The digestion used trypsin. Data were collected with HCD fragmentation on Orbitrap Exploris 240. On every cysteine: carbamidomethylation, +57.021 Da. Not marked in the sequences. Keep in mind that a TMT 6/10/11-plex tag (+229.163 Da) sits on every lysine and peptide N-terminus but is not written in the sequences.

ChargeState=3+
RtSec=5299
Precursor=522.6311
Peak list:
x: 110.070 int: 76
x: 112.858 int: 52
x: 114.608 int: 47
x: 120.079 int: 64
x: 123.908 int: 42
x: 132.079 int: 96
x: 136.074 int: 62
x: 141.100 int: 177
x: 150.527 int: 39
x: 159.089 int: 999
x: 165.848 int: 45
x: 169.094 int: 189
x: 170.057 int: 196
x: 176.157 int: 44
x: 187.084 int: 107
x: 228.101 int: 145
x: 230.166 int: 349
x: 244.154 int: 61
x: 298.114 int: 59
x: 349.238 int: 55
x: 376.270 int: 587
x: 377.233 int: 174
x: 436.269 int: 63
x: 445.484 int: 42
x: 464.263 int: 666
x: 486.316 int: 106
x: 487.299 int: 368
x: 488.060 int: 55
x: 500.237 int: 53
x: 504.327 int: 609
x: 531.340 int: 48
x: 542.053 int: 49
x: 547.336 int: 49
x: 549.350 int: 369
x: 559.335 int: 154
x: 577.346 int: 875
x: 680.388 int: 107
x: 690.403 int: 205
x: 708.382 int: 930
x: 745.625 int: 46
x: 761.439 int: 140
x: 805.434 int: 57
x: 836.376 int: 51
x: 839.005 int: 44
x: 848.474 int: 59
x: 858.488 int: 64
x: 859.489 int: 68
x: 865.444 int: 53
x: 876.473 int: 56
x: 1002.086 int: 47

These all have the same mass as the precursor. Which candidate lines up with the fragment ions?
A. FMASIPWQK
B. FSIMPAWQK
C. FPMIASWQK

FSIMPAWQK, listed as B. Per candidate, the matched b and y ions number 5 for A, 11 for B and 6 for C.

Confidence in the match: fairly high, 90%
Annotated peaks:
120.079	F immonium
141.100	internal-PA-CO
159.089	W immonium
169.094	internal-PA
230.166	cleaved tag
244.154	y2-NH3++
349.238	a1
376.270	y1
377.233	b1
436.269	a2
464.263	b2
486.316	y2-H2O
487.299	y2-NH3
504.327	y2
549.350	a3
559.335	b3-H2O
577.346	b3
680.388	a4
690.403	y3
708.382	b4
761.439	y4
805.434	b5
848.474	a6
858.488	y5
859.489	y5 isotope
876.473	b6